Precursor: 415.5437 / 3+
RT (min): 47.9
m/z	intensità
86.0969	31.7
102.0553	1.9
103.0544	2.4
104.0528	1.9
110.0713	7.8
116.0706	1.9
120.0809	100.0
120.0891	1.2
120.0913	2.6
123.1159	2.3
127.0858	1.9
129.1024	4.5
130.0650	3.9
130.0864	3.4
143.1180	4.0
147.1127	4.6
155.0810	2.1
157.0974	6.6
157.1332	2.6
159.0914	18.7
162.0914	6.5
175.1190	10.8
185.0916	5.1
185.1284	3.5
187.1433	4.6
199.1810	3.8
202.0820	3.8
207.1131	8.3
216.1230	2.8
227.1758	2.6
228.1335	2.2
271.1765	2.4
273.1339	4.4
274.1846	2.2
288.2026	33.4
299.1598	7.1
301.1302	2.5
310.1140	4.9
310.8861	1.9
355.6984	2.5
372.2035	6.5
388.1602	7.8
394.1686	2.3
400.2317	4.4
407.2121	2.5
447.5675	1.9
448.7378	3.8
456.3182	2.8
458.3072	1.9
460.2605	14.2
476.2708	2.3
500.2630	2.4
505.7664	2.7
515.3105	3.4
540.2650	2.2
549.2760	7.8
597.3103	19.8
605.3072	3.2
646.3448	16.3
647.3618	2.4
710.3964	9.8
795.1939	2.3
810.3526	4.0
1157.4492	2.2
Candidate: FSNWLHGDLR
Estimated probability: 99%
PTMs: none
Formula: C57H81N17O15
Theoretical neutral mass: 1243.6098 Da
From protein: Methanethiol oxidase (SELENBP1, Q2KJ32)
Protein positions: 324-333
Neutral mass: 1243.609 Da
Peptide ends: one end was not made by the enzyme
Order not fixed by the main ion series: G7-D8
Assignments:
- immonium F, 120.0809
- y2, 288.2026
- immonium L/I, 86.0969
- y5, 597.3103
- immonium W, 159.0914
- y4, 460.2605
- y1, 175.1190
- y6, 710.3964
- a2, 207.1131
- immonium H, 110.0713
- int(SNW), 388.1602
- y9++, 549.2760
- y5++, 299.1598
- int(HGD), 310.1140
- int(NW-CO), 273.1339
- int(SN), 202.0820
- y7++, 448.7378
- y8++, 505.7664
- y6++, 355.6984
- int(NW), 301.1302
- y2-NH3, 271.1765
- y9-H2O++, 540.2650

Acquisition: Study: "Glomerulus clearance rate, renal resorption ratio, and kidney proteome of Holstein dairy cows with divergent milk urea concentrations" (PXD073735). The sample was sourced from Bos taurus. Experimental condition: strain: German Holstein; material: kidney cortex and medulla; medium: total mixed ration, 15% crude protein. Proteolytic enzyme: trypsin. The instrument was Q Exactive HF.